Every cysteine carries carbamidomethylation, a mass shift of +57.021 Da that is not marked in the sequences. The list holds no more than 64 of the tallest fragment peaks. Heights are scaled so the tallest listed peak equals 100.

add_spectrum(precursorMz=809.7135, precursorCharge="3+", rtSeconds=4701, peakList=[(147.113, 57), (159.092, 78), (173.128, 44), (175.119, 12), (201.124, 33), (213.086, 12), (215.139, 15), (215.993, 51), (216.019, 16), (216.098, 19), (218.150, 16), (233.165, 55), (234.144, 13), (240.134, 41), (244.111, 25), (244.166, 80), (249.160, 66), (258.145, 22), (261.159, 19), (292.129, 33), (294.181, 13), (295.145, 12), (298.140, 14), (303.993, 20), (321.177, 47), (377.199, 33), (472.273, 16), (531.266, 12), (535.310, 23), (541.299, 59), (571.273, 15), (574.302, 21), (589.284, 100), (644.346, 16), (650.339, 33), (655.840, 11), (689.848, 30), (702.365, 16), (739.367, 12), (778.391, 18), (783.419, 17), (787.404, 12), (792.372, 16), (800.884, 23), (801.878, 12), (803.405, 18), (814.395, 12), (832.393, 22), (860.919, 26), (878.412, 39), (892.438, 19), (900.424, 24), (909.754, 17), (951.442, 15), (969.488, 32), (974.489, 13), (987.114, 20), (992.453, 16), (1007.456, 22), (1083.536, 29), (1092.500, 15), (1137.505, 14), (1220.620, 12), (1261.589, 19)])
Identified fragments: y(1) = 147.11, y(2) = 244.17, y(5) = 541.30, y(7) = 783.42, y(9) = 969.49, y(10) = 1083.54, b(2) = 201.12, a(2) = 173.13, int(PAE) = 298.14, imm W = 159.09
Peptide: TVYQYQFNNWNGEELPAEPK
Confidence in the match: probable, 90%
Runners-up: nothing close
Monoisotopic mass: 2426.1179 Da | Mass error: +0.3 ppm | Bond coverage: 7 of 19 | Protein match: Receptor-type tyrosine-protein phosphatase C (PTPRC, A0AAA9S9Q3) | Location: 1145-1164 | Organism: Bos taurus | Neutral mass: 2426.119 Da

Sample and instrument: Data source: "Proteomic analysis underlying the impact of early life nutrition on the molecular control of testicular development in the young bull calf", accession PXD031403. Sample source (organism): Bos taurus. Sample details: material: testes parenchyma. The digesting enzyme was trypsin. Data were collected with HCD fragmentation on Q Exactive.